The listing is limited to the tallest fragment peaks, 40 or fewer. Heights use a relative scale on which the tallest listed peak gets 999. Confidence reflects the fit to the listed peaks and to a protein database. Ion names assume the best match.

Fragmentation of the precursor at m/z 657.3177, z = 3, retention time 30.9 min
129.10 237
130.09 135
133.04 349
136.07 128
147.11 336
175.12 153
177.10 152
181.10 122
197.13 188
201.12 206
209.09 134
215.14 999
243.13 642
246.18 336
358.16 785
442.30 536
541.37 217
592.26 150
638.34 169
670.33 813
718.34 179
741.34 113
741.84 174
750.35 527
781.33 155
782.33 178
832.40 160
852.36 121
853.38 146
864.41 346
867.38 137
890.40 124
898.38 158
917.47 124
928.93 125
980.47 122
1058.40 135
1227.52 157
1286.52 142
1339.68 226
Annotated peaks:
m/z 147.11: y(1)
m/z 246.18: y(2)
m/z 442.30: y(4)
m/z 541.37: y(5)
m/z 917.47: y(8)
m/z 1339.68: y(12)
m/z 670.33: y(12)++
m/z 750.35: y(13)++
m/z 864.41: y(15)++
m/z 928.93: y(16)++
m/z 243.13: b(2)
m/z 358.16: b(3)
m/z 129.10: y(1)-H2O
m/z 130.09: y(1)-NH3
m/z 638.34: y(12)-CH4SO++
m/z 741.34: y(13)-H2O++
m/z 741.84: y(13)-NH3++
m/z 832.40: y(15)-CH4SO++
m/z 215.14: a(2)
m/z 197.13: internal VP
m/z 133.04: C(cam) immonium
Hits:
1. LEDIC[+57.0215]PSTHNM[+15.9949]DVPVVK 0.99
Modifications: carbamidomethylation on C5 and oxidation on M11
Formula: C83H136N22O29S2
Calculated monoisotopic mass: 1968.9285 Da
Precursor mass error: +1.4 ppm
Share of listed intensity explained: 73%
Bond coverage: 10 of 16

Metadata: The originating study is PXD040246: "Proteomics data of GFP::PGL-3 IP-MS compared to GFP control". Organism of origin: Caenorhabditis elegans. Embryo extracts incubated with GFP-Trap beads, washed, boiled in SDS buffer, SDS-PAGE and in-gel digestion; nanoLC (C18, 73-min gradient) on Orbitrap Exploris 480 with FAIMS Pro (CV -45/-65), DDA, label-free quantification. The sample: material: embryos; treatment: heat stress (26 °C); extract: GFP-Trap immunoprecipitation. The peptides come from proteins digested with trypsin. Instrument and fragmentation method: Orbitrap Exploris 480, HCD.